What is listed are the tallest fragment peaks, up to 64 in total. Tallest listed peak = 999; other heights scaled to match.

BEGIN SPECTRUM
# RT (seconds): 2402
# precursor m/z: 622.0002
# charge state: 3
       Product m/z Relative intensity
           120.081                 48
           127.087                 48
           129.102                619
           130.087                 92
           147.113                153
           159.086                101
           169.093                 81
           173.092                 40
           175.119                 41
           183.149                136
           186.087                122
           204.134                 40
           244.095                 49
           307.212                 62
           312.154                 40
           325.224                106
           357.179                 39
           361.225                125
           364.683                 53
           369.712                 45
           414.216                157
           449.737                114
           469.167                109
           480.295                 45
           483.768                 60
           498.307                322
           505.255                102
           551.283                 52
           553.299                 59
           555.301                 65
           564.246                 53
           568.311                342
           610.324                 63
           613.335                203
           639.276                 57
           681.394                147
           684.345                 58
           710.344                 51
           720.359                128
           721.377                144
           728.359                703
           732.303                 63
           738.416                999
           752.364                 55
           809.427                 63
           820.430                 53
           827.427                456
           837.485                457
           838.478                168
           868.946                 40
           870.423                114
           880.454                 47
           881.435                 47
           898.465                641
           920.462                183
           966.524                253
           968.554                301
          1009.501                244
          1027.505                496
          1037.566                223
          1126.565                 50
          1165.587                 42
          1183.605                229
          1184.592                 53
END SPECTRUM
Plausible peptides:
* KPVDQLGVEAVDDHTLK (confidence 0.99)
Mods: none
Calculated mass: 1862.9738 Da
Matched intensity: 77%
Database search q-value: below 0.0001
Protein's organism: Brucella abortus
Order taken from the database: K1-V3, D4-Q5, H14-L16
Fragment assignments: y(1) (147.113) | y(4) (498.307) | y(5) (613.335) | y(6) (728.359) | y(6)^2 (364.683) | y(7) (827.427) | y(7)^2 (414.216) | y(8) (898.465) | y(8)^2 (449.737) | y(9) (1027.505) | y(10) (1126.565) | y(11) (1183.605) | b(3) (325.224) | b(5) (568.311) | b(6) (681.394) | b(7) (738.416) | b(7)^2 (369.712) | b(8) (837.485) | b(9) (966.524) | b(9)^2 (483.768) | b(10) (1037.566) | y(1)-H2O (129.102) | y(1)-NH3 (130.087) | y(4)-H2O (480.295) | y(6)-H2O (710.344) | y(8)-H2O (880.454) | y(8)-NH3 (881.435) | y(9)-H2O (1009.501) | y(9)-H2O^2 (505.255) | y(11)-H2O (1165.587) | b(3)-H2O (307.212) | b(5)-NH3 (551.283) | internal DQ (244.095) | internal PVD (312.154) | internal DQL (357.179) | internal DDHT (469.167) | internal PVDQL (553.299) | internal PVDQLG (610.324)

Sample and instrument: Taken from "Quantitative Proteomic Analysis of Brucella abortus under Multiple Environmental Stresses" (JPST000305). Sample from Brucella abortus. Experimental condition: strain: 104-M; material: cells. The proteins were cleaved with trypsin. Recorded on Q Exactive.